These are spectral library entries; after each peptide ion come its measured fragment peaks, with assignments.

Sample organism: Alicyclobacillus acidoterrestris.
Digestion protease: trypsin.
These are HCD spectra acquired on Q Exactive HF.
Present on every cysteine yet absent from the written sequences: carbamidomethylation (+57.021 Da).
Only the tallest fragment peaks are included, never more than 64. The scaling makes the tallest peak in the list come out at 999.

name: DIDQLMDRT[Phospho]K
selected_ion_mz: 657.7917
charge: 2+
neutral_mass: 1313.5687
ions:
  - [110.071, 61]
  - [120.080, 154]
  - [129.102, 112, "y1-18"]
  - [136.061, 109]
  - [136.075, 64]
  - [143.118, 81]
  - [147.112, 73, "y1"]
  - [171.113, 94]
  - [173.474, 184]
  - [173.484, 332]
  - [175.118, 144]
  - [183.112, 107]
  - [185.164, 87]
  - [199.108, 88]
  - [201.123, 999, "a2"]
  - [212.103, 62]
  - [222.868, 54]
  - [229.118, 334, "b2"]
  - [244.093, 153, "internal DQ"]
  - [270.191, 55]
  - [272.171, 102]
  - [331.125, 97]
  - [344.146, 106, "b3"]
  - [386.251, 173, "y3-98"]
  - [428.228, 91]
  - [428.721, 151]
  - [447.229, 69]
  - [455.233, 74]
  - [472.204, 140, "b4"]
  - [477.226, 70]
  - [494.748, 137, "y8-98(2+)"]
  - [501.277, 136, "y4-98"]
  - [502.800, 62]
  - [536.613, 71]
  - [543.282, 113]
  - [551.289, 62, "y9-98(2+)"]
  - [608.804, 460, "precursor-98(2+)"]
  - [632.318, 358, "y5-98"]
  - [704.359, 68]
  - [705.317, 203]
  - [705.654, 276]
  - [705.988, 216]
  - [710.994, 53]
  - [730.295, 140, "y5"]
  - [745.403, 292, "y6-98"]
  - [755.889, 61]
  - [773.392, 83]
  - [843.374, 65, "y6"]
  - [856.440, 88]
  - [873.462, 126, "y7-98"]
  - [874.458, 130, "y7-98+i"]
  - [886.471, 96]
  - [913.488, 56]
  - [943.478, 104]
  - [955.422, 54]
  - [970.482, 68]
  - [971.471, 117]
  - [985.545, 55]
  - [987.453, 70, "b8"]
  - [988.488, 514, "y8-98"]
  - [1057.964, 58]
  - [1086.459, 66, "y8"]
  - [1086.574, 61]
  - [1153.575, 54]
Certainty: 99%

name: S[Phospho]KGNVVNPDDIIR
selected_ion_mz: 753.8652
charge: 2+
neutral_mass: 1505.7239
ions:
  - [120.080, 43]
  - [129.102, 139]
  - [136.062, 125]
  - [136.076, 894]
  - [143.081, 49]
  - [143.118, 126]
  - [147.112, 59]
  - [152.056, 35]
  - [155.117, 42]
  - [169.133, 50]
  - [171.113, 102]
  - [173.128, 87]
  - [173.475, 72]
  - [173.485, 70]
  - [175.119, 136, "y1"]
  - [197.128, 55]
  - [198.124, 118, "b2-98"]
  - [199.144, 62]
  - [234.052, 196]
  - [240.134, 152]
  - [255.145, 389, "b3-98"]
  - [258.144, 216]
  - [276.063, 66]
  - [353.219, 41]
  - [401.287, 54, "y3"]
  - [432.225, 35]
  - [440.261, 36]
  - [451.230, 34]
  - [468.258, 101, "b5-98"]
  - [484.722, 52]
  - [516.315, 66, "y4"]
  - [567.325, 64, "b6-98"]
  - [674.865, 43]
  - [678.838, 35]
  - [681.367, 56, "b7-98"]
  - [695.875, 36]
  - [696.373, 121]
  - [704.881, 497, "precursor-98(2+)"]
  - [705.320, 66]
  - [705.383, 559, "precursor-98(2+)+i"]
  - [705.650, 113]
  - [705.992, 41]
  - [728.394, 244, "y6"]
  - [811.048, 38]
  - [842.437, 247, "y7"]
  - [861.443, 125]
  - [863.446, 106]
  - [893.443, 58, "b9-98"]
  - [903.451, 121]
  - [910.428, 90]
  - [941.505, 279, "y8"]
  - [958.467, 38]
  - [968.435, 48]
  - [1009.493, 36]
  - [1025.461, 50]
  - [1038.522, 35]
  - [1040.573, 89, "y9"]
  - [1057.976, 57]
  - [1136.495, 42]
  - [1154.616, 402, "y10"]
  - [1211.635, 200, "y11"]
  - [1231.663, 87]
  - [1256.641, 35]
  - [1273.675, 999]
Certainty: 90%